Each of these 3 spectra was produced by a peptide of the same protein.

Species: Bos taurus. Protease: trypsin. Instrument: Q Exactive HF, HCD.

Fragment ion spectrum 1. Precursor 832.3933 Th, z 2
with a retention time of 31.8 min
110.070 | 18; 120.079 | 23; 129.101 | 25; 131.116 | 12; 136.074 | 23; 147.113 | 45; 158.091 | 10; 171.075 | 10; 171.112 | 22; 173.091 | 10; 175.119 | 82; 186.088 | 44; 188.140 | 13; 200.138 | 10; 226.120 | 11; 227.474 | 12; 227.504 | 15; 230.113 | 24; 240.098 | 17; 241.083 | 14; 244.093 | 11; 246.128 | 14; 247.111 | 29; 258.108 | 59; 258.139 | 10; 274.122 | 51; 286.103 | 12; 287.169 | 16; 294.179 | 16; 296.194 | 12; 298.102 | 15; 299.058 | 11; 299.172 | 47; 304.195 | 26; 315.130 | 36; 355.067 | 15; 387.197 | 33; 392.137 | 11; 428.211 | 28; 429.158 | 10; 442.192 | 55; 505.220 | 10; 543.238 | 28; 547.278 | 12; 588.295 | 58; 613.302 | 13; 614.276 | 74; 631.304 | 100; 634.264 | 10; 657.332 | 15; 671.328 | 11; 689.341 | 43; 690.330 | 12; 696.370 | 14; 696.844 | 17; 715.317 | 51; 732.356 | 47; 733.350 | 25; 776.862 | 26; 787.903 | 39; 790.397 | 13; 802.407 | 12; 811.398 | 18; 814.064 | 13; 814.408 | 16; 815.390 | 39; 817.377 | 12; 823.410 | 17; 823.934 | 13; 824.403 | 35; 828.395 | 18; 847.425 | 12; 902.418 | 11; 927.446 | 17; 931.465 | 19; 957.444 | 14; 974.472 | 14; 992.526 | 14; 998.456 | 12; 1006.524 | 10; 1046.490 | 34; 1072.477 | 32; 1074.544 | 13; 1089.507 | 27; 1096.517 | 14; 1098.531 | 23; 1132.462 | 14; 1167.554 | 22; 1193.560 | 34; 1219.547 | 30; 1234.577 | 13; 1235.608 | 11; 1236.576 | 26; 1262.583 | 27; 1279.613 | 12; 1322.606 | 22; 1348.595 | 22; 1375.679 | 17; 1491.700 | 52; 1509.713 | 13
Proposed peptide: LGQEFDEITPDDR(cit)K
Estimated confidence: good
Next best: none close
Labelled peaks: 120.079 [immonium F], 129.101 [y1-H2O], 147.113 [y1], 171.112 [b2], 287.169 [y2-NH3], 299.172 [b3], 304.195 [y2], 315.130 [int. GQE], 428.211 [b4], 613.302 [y5-H2O], 614.276 [y5-NH3], 631.304 [y5], 715.317 [y6-NH3], 732.356 [y6], 828.395 [y7-NH3], 957.444 [y8-NH3], 974.472 [y8], 1072.477 [y9-NH3], 1089.507 [y9], 1219.547 [y10-NH3], 1236.576 [y10], 1348.595 [y11-NH3]

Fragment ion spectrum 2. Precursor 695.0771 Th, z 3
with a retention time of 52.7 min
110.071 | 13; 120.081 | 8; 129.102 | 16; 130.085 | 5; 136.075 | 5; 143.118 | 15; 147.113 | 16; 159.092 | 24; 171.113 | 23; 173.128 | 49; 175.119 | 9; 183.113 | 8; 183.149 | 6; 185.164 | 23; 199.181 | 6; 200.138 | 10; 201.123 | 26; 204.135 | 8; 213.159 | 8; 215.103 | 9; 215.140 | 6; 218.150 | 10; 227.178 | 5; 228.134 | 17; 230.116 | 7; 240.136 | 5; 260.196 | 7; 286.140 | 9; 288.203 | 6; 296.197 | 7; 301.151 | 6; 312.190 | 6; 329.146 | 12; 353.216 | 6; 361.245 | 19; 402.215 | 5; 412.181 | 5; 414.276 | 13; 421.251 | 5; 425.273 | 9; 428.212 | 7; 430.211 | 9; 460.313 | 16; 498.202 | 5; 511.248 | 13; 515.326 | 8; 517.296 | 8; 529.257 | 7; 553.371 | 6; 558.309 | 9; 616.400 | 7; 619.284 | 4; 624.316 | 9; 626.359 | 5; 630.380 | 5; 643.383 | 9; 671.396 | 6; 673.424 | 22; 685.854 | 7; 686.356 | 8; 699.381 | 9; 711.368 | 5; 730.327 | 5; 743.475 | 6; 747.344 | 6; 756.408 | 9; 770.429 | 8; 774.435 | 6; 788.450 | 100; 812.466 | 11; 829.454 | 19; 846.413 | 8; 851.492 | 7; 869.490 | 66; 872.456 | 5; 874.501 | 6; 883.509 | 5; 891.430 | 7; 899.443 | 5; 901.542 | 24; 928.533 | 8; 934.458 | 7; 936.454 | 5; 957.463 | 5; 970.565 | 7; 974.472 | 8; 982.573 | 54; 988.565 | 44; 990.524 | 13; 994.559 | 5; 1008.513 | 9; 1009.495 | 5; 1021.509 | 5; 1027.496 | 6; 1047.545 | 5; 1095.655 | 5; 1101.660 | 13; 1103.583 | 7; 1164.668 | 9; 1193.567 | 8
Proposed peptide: VAGMAKPTLIISLN(deam)GGVVTIK
Estimated confidence: firm
Next best: none close
Labelled peaks: 129.102 [y1-H2O], 130.085 [y1-NH3], 143.118 [a2], 147.113 [y1], 171.113 [b2], 173.128 [int. IS-CO], 183.113 [int. IS-H2O], 200.138 [a3], 201.123 [int. IS], 215.140 [int. TL], 228.134 [b3], 260.196 [y2], 286.140 [int. LN(deam)G], 312.190 [int. PTL], 329.146 [int. N(deam)GGV], 361.245 [y3], 402.215 [a5], 425.273 [int. PTLI], 430.211 [b5], 460.313 [y4], 558.309 [b6], 616.400 [y6], 673.424 [y7], 756.408 [b8], 788.450 [y8], 812.466 [b17++], 869.490 [b9], 901.542 [y9], 970.565 [y10-H2O], 982.573 [b10], 988.565 [y10], 1095.655 [b11], 1101.660 [y11], 1164.668 [b12-H2O]

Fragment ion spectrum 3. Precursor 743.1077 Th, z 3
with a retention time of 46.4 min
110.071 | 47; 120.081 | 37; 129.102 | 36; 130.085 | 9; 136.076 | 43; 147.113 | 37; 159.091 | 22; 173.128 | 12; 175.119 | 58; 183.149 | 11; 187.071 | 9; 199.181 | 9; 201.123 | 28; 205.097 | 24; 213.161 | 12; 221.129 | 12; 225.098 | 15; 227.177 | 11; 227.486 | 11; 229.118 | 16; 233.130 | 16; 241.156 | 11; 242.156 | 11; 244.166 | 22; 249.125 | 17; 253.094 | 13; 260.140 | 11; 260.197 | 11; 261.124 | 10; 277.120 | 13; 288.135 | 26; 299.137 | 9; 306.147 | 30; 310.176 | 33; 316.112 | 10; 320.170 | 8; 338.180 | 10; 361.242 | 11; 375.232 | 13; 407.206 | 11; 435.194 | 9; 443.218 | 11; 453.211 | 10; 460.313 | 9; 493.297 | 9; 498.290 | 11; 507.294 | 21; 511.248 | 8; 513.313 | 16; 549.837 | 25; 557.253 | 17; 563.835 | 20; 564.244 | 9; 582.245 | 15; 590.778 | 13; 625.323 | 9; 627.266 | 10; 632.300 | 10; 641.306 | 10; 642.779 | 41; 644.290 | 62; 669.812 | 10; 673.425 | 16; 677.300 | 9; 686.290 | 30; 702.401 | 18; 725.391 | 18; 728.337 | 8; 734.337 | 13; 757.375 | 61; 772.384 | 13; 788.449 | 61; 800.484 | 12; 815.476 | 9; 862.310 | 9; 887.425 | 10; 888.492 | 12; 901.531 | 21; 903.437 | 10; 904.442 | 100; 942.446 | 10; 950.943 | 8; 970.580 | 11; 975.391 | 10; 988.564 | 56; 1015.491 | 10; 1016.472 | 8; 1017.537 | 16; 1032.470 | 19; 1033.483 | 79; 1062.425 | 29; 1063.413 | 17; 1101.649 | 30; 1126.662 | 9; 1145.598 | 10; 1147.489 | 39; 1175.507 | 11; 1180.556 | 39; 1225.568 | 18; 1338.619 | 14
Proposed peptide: KVAGM(ox)AKPTLIISLN(deam)GGVVTIK
Estimated confidence: good
Next best: none close
Labelled peaks: 129.102 [y1-H2O], 130.085 [y1-NH3], 147.113 [y1], 260.197 [y2], 361.242 [y3], 460.313 [y4], 498.290 [b10-H2O++], 507.294 [b10++], 563.835 [b11++], 673.425 [y7], 702.401 [b7], 788.449 [y8], 901.531 [y9], 988.564 [y10], 1101.649 [y11], 1126.662 [b11]

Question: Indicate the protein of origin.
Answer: Fatty acid-binding protein, adipocyte (FABP4, P48035).

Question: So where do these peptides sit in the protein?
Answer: KVAGMAKPTLIISLNGGVVTIK (32-53), VAGMAKPTLIISLNGGVVTIK (33-53), LGQEFDEITPDDRK (67-80).

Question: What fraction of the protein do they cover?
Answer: 36 of 132 residues covered (27%).